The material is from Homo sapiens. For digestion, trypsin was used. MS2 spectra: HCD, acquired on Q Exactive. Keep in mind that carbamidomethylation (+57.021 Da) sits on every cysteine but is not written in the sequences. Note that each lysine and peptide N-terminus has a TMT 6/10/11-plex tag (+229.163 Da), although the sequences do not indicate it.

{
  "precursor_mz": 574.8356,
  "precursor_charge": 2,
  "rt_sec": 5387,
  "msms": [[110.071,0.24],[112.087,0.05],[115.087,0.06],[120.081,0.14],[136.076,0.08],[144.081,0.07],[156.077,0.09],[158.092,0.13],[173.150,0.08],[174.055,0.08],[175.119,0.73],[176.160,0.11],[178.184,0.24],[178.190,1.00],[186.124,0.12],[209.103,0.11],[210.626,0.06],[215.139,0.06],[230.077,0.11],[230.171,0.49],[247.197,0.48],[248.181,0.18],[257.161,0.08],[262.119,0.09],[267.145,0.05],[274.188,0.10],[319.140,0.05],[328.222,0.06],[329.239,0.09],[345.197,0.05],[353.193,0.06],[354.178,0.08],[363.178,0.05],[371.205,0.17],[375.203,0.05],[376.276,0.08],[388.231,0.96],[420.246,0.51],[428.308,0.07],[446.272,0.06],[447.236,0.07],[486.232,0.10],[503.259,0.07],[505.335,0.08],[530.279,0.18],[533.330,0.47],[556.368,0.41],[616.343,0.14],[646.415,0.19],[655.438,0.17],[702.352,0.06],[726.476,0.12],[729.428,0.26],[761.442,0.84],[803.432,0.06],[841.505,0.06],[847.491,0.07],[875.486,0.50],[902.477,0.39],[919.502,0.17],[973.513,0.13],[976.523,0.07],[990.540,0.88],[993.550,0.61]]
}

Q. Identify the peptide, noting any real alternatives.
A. W(kyn)LLDNVR
Chance of being right: 90%

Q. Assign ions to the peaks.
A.
mz,ion
175.12,y1
274.19,y2
388.23,y3
503.26,y4
616.34,y5
729.43,y6
420.25,b1
533.33,b2
646.42,b3
761.44,b4
875.49,b5
158.09,y1-NH3
257.16,y2-NH3
371.21,y3-NH3
486.23,y4-NH3
505.34,a2
847.49,a5
112.09,Imm-R-NH3
230.17,cleaved tag

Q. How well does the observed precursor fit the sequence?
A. The computed m/z is 574.8349; the error is therefore +1.2 ppm.